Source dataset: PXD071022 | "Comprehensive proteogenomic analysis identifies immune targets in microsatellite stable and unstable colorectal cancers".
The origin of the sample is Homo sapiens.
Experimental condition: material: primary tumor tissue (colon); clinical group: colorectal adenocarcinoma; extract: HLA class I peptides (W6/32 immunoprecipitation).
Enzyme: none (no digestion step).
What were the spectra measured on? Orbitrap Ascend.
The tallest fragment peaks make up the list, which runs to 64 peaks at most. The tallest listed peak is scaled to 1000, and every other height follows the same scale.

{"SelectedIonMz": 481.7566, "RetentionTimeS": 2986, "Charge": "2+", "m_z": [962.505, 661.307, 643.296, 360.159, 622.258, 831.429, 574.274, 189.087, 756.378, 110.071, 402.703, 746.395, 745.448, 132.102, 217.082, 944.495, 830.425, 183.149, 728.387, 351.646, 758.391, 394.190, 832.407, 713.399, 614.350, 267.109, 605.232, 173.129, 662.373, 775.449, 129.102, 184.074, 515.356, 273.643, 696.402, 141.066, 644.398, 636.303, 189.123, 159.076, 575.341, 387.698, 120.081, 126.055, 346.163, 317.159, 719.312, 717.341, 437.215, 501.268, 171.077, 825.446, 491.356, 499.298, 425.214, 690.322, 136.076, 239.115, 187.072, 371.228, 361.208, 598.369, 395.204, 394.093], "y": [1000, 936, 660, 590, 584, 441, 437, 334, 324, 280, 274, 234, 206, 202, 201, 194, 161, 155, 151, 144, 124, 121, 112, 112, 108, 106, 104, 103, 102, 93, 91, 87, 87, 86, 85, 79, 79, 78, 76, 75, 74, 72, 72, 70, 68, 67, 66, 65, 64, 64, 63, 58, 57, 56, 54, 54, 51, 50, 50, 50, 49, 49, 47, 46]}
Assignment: HEIGHSLGL (prob. 0.65) or HELGHSLGL (prob. 0.30)
I/L variants: identical fragment masses.
Marked peaks (top candidate):
- imm(H), 110.071
- y1, 132.102
- y2, 189.123
- a2, 239.115
- b2, 267.109
- y4-H2O, 371.228
- b7++, 387.698
- IGHS internal, 395.204
- b4, 437.215
- b5, 574.274
- b6-H2O, 643.296
- b6, 661.307
- y7, 696.402
- b7-H2O, 756.378
- y8, 825.446
- parent, 962.505
Further peaks fit a co-eluting peptide: SETEAKALL (2+), giving b2 217.082, y5 515.356, y6 644.398, b7 717.341, y7 745.448, b8 830.425